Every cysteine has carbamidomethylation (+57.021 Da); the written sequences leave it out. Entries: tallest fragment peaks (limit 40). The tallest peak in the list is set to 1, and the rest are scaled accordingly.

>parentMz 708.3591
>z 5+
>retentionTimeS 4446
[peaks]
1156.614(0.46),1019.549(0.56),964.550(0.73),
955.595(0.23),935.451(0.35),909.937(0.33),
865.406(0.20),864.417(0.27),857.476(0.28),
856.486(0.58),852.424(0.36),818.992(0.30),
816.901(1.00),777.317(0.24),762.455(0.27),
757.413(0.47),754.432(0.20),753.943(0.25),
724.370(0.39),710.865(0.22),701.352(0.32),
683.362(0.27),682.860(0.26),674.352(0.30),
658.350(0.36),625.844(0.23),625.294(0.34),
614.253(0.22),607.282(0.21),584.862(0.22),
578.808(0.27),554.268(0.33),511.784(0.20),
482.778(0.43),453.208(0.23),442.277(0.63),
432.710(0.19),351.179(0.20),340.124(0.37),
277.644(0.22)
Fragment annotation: 442.277 y4, 658.350 y6 +SE, 757.413 y7 +V, 856.486 y8 +V, 1019.549 y9 +Y, 1156.614 y10 +H, 578.808 y10^2, 710.865 y12^2 +TY, 816.901 y14^2 +PD, 852.424 y15^2 +A, 909.937 y16^2 +D, 340.124 b3 +DSH, 453.208 b4 +L, 625.294 b6 +TA, 724.370 b7 +V, 511.784 b10^2 +GKL, 625.844 b12^2 +LD, 682.860 b13^2 +N, 607.282 b6-H2O, 674.352 b13-NH3^2, 614.253 internal-PDTYH, 777.317 internal-PDTYHY, 683.362 b13^2+i
Candidate: DSHLTAVGKLLDNLNQDAPDTYHYVVSEPLGR
Match probability: 99%
Could also be: none found
Modifications: none
Calculated mass: 3536.7536 Da
Error: +1.6 ppm
Bond coverage: 17 of 31
Species: Homo sapiens
Measured neutral mass: 3536.759 Da

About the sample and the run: Sample from Homo sapiens. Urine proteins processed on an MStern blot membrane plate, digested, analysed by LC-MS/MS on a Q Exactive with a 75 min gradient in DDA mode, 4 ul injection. The sample: material: urine; method: MStern blot, Q Exactive, 75 min gradient, DDA. The peptides come from proteins digested with trypsin. The technique used to fragment the peptides was HCD.